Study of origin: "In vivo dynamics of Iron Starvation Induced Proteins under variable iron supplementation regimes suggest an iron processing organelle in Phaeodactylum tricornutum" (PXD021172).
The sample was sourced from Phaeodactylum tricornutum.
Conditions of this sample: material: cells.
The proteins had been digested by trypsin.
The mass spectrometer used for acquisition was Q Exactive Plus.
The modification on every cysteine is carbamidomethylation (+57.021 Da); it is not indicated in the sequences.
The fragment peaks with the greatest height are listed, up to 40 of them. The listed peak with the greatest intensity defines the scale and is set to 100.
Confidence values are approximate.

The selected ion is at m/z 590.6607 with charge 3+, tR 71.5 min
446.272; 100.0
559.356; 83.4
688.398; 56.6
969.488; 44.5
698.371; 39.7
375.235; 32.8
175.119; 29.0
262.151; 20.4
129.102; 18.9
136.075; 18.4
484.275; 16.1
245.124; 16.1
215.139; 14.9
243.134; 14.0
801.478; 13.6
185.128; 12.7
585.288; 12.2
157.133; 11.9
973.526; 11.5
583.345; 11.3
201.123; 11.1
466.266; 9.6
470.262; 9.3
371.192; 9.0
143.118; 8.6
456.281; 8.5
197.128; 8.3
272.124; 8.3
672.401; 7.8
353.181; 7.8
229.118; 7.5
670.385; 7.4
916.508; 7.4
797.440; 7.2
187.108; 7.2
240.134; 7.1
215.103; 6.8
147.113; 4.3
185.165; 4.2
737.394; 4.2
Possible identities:
#1 LPSSVVDVGDLEIAISR [very high]
Modified residues: none | Monoisotopic mass: 1768.9571 Da | Error: +1.8 ppm | Matched intensity: 88% | Source protein: Plastid lipid-associated protein/fibrillin conserved domain-containing protein (PTTT1_LOCUS11711, A0A8J9S553) | Residues whose order the peaks leave open: L1-V5
Identified fragments: 446.272 y4+, 559.356 y5+, 688.398 y6+, 969.488 b10+, 698.371 b7+, 375.235 y3+, 175.119 y1+, 262.151 y2+, 484.275 b5+, 245.124 y2-NH3+, 215.139 int(LE-CO), 243.134 int(LE), 801.478 y7+, 185.128 int(IA), 585.288 int(PSSVVD), 157.133 int(IA-CO), 973.526 y9+, 583.345 b6+, 201.123 int(IS), 466.266 b5-H2O+, 470.262 int(PSSVV), 371.192 int(PSSV), 456.281 a5+, 272.124 int(PSS), 229.118 int(DL), 670.385 y6-H2O+, 916.508 y8+, 797.440 b8+, 187.108 int(SV), 215.103 int(VD)